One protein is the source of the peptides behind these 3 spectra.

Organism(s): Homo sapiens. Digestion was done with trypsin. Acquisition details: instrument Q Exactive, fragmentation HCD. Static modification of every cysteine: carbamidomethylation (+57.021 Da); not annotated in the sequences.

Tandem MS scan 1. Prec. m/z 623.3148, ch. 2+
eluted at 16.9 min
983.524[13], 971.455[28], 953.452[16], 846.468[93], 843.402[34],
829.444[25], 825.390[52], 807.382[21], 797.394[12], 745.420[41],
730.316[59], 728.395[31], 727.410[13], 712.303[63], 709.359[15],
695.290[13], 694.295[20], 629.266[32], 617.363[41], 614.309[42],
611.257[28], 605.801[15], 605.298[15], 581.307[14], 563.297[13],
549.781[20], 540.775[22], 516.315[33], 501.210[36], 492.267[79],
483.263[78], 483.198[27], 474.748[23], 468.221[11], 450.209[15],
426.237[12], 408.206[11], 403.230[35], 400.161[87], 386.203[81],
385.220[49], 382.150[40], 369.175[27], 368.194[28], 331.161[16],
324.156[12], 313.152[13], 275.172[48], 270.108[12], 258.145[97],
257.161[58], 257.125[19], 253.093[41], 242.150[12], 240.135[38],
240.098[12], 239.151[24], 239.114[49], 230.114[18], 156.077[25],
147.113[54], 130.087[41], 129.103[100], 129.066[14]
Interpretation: FN[Deamidated]HTQTIQQK, probability 99%
Assignments: {"147.113": "y1", "275.172": "y2", "403.230": "y3", "516.315": "y4", "617.363": "y5", "745.420": "y6", "846.468": "y7", "983.524": "y8", "492.267": "y8(2+)", "549.781": "y9(2+)", "400.161": "b3", "501.210": "b4", "629.266": "b5", "730.316": "b6", "843.402": "b7", "971.455": "b8", "129.103": "y1-H2O", "130.087": "y1-NH3", "257.161": "y2-H2O", "258.145": "y2-NH3", "385.220": "y3-H2O", "386.203": "y3-NH3", "727.410": "y6-H2O", "728.395": "y6-NH3", "829.444": "y7-NH3", "483.263": "y8-H2O(2+)", "540.775": "y9-H2O(2+)", "382.150": "b3-H2O", "483.198": "b4-H2O", "611.257": "b5-H2O", "712.303": "b6-H2O", "825.390": "b7-H2O", "953.452": "b8-H2O", "614.309": "prec-H2O(2+)", "230.114": "internal TQ", "239.114": "internal HT", "242.150": "internal IQ", "253.093": "internal N[Deamidated]H", "257.125": "internal QQ", "313.152": "internal TQT-H2O", "331.161": "internal TQT", "468.221": "internal HTQT"}

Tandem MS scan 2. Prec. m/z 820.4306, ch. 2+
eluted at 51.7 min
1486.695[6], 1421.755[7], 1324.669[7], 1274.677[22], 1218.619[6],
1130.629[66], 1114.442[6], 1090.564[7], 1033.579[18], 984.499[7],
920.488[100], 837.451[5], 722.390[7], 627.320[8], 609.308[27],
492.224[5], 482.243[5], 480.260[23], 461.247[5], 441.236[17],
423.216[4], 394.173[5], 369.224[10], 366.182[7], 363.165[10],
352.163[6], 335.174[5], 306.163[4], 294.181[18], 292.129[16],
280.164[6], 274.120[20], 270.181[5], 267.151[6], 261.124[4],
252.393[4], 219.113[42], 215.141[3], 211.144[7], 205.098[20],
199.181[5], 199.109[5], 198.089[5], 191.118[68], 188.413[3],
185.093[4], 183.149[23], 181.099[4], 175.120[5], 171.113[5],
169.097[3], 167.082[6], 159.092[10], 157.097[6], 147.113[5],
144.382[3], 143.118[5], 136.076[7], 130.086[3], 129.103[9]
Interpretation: AFFGSPLPTIEWFK, probability 99%
Assignments: {"147.113": "y1", "294.181": "y2", "480.260": "y3", "609.308": "y4", "722.390": "y5", "920.488": "y7", "1033.579": "y8", "1130.629": "y9", "1274.677": "y11", "1421.755": "y12", "219.113": "b2", "366.182": "b3", "129.103": "y1-H2O", "130.086": "y1-NH3", "492.224": "b5-H2O", "191.118": "a2", "157.097": "internal SP-CO", "167.082": "internal SP-H2O", "171.113": "internal PT-CO", "181.099": "internal PT-H2O", "183.149": "internal PL-CO", "185.093": "internal SP", "199.109": "internal PT", "205.098": "internal FG", "211.144": "internal PL", "215.141": "internal TI", "274.120": "internal FGS-H2O", "292.129": "internal FGS", "441.236": "internal PTIE", "159.092": "immonium W"}

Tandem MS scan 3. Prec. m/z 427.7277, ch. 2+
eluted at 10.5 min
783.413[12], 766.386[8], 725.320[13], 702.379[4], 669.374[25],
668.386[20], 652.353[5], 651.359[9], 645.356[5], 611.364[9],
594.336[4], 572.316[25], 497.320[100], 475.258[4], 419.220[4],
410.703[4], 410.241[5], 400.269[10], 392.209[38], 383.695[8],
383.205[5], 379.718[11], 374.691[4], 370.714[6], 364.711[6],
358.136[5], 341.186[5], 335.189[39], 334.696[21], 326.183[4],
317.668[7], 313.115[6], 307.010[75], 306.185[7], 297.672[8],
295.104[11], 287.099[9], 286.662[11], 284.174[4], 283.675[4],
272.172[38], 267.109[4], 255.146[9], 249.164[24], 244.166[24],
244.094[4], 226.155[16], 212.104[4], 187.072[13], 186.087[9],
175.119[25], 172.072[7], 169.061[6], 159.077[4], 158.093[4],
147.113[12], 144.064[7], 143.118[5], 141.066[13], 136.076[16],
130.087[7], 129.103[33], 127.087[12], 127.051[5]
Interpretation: AN[Deamidated]GNPKPR, probability 90%
Assignments: {"175.119": "y1", "272.172": "y2", "400.269": "y3", "497.320": "y4", "249.164": "y4(2+)", "611.364": "y5", "306.185": "y5(2+)", "668.386": "y6", "334.696": "y6(2+)", "783.413": "y7", "392.209": "y7(2+)", "187.072": "b2", "244.094": "b3", "358.136": "b4", "158.093": "y1-NH3", "255.146": "y2-NH3", "594.336": "y5-NH3", "297.672": "y5-NH3(2+)", "651.359": "y6-NH3", "326.183": "y6-NH3(2+)", "766.386": "y7-NH3", "383.695": "y7-NH3(2+)", "169.061": "b2-H2O", "159.077": "a2", "419.220": "prec-NH3(2+)", "172.072": "internal GN", "212.104": "internal NP", "226.155": "internal PK", "287.099": "internal N[Deamidated]GN"}

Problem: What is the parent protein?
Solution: Neuronal cell adhesion molecule (NRCAM, Q92823).

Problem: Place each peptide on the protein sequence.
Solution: FNHTQTIQQK (222-231), ANGNPKPR (384-391), AFFGSPLPTIEWFK (477-490).

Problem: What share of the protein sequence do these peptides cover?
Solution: The protein has 1304 residues and they cover 32 of them (2%).